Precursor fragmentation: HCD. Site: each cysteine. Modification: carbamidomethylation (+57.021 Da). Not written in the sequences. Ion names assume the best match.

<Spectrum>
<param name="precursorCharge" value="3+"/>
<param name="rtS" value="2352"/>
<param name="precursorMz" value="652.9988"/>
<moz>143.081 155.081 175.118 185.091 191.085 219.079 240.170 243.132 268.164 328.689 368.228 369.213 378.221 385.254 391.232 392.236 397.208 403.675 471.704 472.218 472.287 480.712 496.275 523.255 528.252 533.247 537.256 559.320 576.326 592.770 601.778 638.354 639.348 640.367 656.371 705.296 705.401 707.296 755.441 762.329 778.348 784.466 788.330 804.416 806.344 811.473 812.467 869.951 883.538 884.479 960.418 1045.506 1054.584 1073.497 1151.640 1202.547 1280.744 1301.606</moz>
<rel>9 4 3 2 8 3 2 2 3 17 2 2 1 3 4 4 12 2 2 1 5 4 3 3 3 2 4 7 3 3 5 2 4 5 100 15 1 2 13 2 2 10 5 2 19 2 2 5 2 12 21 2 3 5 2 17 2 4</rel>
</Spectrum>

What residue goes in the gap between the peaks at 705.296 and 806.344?
The step is 101.048; threonine (T) has residue mass 101.048 and matches it.

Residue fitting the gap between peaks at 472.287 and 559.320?
The difference is 87.033, which corresponds to serine (S), residue mass 87.032.

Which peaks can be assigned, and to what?
656.371 -> y6 | 960.418 -> b10 | 806.344 -> b8 | 328.689 -> y6^2 | 1202.547 -> b12 | 705.296 -> b7 | 755.441 -> y7 | 884.479 -> y8 | 397.208 -> int. PGLE | 191.085 -> int. SM-CO | 559.320 -> y5 | 601.778 -> b12^2 | 1073.497 -> b11 | 788.330 -> b8-H2O | 472.287 -> y4 | 155.081 -> int. PG | 1301.606 -> b13 | 639.348 -> y6-NH3 | 480.712 -> b10^2 | 537.256 -> b11^2 | 576.326 -> y11^2 | 385.254 -> y3 | 496.275 -> int. PGLEV | 1054.584 -> y10 | 268.164 -> int. PGL | 528.252 -> b11-H2O^2 | 592.770 -> b12-H2O^2 | 175.118 -> y1 | 219.079 -> int. SM | 1045.506 -> a11 | 243.132 -> int. LE | 778.348 -> b16-NH3^2 | 471.704 -> b10-H2O^2 | 638.354 -> y6-H2O | 368.228 -> y3-NH3 | 369.213 -> y7-H2O^2 | 1151.640 -> y11 | 533.247 -> b5 | 185.091 -> int. PS | 403.675 -> b8^2 | 378.221 -> y7^2

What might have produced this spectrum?
1) RSMGTGDTPGLEVPSSPLR | 99%

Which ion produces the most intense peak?
The signal at m/z 656.371 is annotated y6: the last 6 residues (PSSPLR), charge 1+.

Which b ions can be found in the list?
b5, b7, b8, b10, b11, b12 and b13.

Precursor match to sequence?
Taking 652.9984 as the calculated m/z, the error equals +0.6 ppm.